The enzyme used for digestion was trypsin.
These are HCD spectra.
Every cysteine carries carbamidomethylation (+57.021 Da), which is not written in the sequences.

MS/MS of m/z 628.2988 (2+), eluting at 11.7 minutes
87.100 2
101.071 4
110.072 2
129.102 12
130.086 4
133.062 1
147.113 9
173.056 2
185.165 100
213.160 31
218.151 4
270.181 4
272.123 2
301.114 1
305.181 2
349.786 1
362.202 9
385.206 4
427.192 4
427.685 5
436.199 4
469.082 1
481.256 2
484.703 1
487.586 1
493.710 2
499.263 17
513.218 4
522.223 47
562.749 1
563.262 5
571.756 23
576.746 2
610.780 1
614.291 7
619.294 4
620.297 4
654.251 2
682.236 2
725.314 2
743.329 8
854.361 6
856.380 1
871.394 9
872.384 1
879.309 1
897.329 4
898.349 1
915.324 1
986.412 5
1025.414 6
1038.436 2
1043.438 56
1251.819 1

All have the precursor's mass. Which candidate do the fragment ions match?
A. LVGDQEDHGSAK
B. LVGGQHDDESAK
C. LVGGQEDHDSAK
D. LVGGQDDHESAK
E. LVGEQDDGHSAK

A

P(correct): 99%
Fragment assignments: 147.113 y1; 218.151 y2; 305.181 y3; 362.202 y4; 499.263 y5; 614.291 y6; 743.329 y7; 871.394 y8; 436.199 y8^2; 986.412 y9; 493.710 y9^2; 1043.438 y10; 522.223 y10^2; 571.756 y11^2; 213.160 b2; 270.181 b3; 385.206 b4; 1038.436 b10; 129.102 y1-H2O; 130.086 y1-NH3; 481.256 y5-H2O; 725.314 y7-H2O; 854.361 y8-NH3; 427.192 y8-H2O^2; 427.685 y8-NH3^2; 484.703 y9-H2O^2; 1025.414 y10-H2O; 513.218 y10-H2O^2; 562.749 y11-H2O^2; 185.165 a2; 619.294 precursor-H2O^2; 173.056 internal-GD; 272.123 internal-VGD; 301.114 internal-GDQ; 101.071 imm Q; 110.072 imm H